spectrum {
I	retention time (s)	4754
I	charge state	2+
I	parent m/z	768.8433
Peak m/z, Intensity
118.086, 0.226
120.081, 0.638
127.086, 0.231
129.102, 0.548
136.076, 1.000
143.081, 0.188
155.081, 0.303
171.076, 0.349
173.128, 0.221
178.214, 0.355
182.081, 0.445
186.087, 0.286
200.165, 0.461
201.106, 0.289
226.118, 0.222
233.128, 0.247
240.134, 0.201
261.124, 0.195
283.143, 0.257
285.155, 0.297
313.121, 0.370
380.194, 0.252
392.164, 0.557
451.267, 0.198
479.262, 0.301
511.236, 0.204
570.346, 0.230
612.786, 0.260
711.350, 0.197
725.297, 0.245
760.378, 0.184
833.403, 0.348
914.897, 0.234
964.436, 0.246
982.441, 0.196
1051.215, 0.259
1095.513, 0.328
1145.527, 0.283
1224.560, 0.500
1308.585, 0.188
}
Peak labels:
120.08 → imm(F)
136.08 → imm(Y)
182.08 → y1
201.11 → a2
233.13 → PY-CO internal
261.12 → PY internal
313.12 → y2
392.16 → b3
612.79 → b10++
725.30 → b6
964.44 → b8-H2O
982.44 → b8
1095.51 → b9
1145.53 → y9
1224.56 → b10
1308.59 → y10
Rank 1: MPYFGEKEIEMY - very strong, 99%
PTMs: none
Formula: C71H101N13O21S2
Theoretical neutral mass: 1535.6676 Da
Precursor error: +2.9 ppm
Matched intensity: 48%
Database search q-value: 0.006
Protein match: Unconventional myosin-Ie (MYO1E, Q12965)
Location: 65-76
Order not fixed by the main ion series: M1-P2, F4-E6, K7-E8

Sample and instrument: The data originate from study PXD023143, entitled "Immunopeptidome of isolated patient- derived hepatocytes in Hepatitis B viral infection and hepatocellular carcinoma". Species sampled: Homo sapiens. These are peptides measured without any protease digest. The instrument was Orbitrap Fusion Lumos, and the fragmentation method was HCD.